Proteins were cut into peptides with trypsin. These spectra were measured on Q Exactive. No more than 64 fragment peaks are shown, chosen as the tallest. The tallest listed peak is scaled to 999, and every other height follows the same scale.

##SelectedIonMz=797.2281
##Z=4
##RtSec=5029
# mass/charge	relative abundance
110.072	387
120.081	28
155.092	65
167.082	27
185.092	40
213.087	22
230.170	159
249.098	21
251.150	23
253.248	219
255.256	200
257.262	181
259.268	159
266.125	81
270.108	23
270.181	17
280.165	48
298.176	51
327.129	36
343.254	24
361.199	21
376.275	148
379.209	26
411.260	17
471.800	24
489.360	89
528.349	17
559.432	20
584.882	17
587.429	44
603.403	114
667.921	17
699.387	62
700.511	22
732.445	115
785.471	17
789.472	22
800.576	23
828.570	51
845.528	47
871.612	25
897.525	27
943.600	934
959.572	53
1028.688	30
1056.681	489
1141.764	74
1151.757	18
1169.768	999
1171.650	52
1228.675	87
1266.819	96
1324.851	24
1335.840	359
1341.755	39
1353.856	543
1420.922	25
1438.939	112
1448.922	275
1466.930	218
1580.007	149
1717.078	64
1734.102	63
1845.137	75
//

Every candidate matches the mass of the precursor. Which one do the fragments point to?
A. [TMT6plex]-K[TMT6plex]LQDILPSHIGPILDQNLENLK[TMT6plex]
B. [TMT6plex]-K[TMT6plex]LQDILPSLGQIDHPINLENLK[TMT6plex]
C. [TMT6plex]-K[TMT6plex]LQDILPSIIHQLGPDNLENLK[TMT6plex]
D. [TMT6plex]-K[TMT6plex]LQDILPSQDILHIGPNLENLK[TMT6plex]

Candidate C. The number of matched b and y ions is 14 for A, 15 for B, 21 for C and 14 for D.

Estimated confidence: 99%
Annotated peaks: immonium H (110.072), PS-18 internal (167.082), PS internal (185.092), PD internal (213.087), intact tag (230.170), IH internal (251.150), HQ internal (266.125), GPD internal (270.108), LPS-18 internal (280.165), LPS internal (298.176), PDN internal (327.129), y1 (376.275), IHQ internal (379.209), ILPS internal (411.260), y2 (489.360), a1 (559.432), b1 (587.429), y3 (603.403), b2 (700.511), y4 (732.445), a3 (800.576), b3 (828.570), y5 (845.528), b4 (943.600), y6 (959.572), a5 (1028.688), b5 (1056.681), a6 (1141.764), b6-18 (1151.757), b6 (1169.768), y8 (1171.650), y9 (1228.675), b7 (1266.819), b8-18 (1335.840), y10 (1341.755), b8 (1353.856), a9 (1438.939), b9-18 (1448.922), b9 (1466.930), b10 (1580.007), b11 (1717.078), b12 (1845.137)